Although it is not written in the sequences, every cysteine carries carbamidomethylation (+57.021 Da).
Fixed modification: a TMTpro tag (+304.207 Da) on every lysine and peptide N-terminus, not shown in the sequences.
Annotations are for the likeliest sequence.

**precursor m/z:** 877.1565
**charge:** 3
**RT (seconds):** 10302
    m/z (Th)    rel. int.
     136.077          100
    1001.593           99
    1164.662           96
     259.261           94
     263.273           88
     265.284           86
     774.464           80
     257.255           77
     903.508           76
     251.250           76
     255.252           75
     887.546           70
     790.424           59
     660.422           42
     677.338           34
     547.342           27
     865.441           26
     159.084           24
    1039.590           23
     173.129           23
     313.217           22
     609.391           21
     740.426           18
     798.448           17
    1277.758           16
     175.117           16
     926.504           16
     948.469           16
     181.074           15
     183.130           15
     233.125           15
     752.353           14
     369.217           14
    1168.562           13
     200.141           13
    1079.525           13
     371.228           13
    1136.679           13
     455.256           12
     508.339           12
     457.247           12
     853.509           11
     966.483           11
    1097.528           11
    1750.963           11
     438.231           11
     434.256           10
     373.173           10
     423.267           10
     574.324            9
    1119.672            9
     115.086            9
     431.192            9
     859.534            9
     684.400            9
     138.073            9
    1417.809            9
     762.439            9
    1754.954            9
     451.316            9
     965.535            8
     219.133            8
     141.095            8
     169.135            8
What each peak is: 175.117 y1, 684.400 y6, 798.448 y7, 926.504 y8, 1039.590 y9, 434.256 b1, 677.338 b3, 790.424 b4, 903.508 b5, 136.077 imm(Y)
Leading candidate: EENIIPYITNVLQNPDLALR (high, 90%)
Modifications: only the fixed ones
Molecular formula: C112[13C]7H194N28[15N]2O36
Calculated mass: 2628.4448 Da
Precursor mass error: +1.1 ppm
Specificity: one end was not made by the enzyme
Order taken from the database: E2-N3, P6-V11, P15-L19

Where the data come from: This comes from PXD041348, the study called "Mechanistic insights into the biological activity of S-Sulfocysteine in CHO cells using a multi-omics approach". This one is from Cricetulus griseus. The sample: run type: fraction series; strain: CHO-K1 GS; material: cells; extract: tryptic peptides, high pH reversed-phase fraction; fraction: fraction 3. enzyme=trypsin. Instrument for these spectra: timsTOF Pro.